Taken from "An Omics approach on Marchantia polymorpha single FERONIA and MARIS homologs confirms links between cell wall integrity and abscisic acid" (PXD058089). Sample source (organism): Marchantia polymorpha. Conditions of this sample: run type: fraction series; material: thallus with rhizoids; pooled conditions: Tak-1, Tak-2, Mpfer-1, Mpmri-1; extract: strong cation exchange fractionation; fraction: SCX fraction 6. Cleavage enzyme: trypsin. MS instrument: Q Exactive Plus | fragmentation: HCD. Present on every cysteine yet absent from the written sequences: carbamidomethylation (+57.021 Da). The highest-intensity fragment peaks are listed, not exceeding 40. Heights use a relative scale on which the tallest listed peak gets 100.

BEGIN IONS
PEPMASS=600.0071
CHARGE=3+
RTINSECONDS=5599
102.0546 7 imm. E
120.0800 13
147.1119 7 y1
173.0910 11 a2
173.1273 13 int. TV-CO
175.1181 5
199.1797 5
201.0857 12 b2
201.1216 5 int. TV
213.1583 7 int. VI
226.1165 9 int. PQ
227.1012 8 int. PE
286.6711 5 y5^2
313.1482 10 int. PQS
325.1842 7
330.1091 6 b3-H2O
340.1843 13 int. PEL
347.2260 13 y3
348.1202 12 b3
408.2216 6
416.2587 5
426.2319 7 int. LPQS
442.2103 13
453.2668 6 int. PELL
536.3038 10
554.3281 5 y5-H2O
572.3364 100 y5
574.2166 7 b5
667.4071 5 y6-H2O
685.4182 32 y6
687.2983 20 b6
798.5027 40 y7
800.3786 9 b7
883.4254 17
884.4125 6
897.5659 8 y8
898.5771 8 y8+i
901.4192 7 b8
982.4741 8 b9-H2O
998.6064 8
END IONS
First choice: AEM(+15.99)PELLTVILPQSLK - 0.99
Elemental formula: C81H140N18O25S
Intensity explained: 81%
Stretches of unproven order: A1-E2, P4-E5, P12-Q13, S14-L15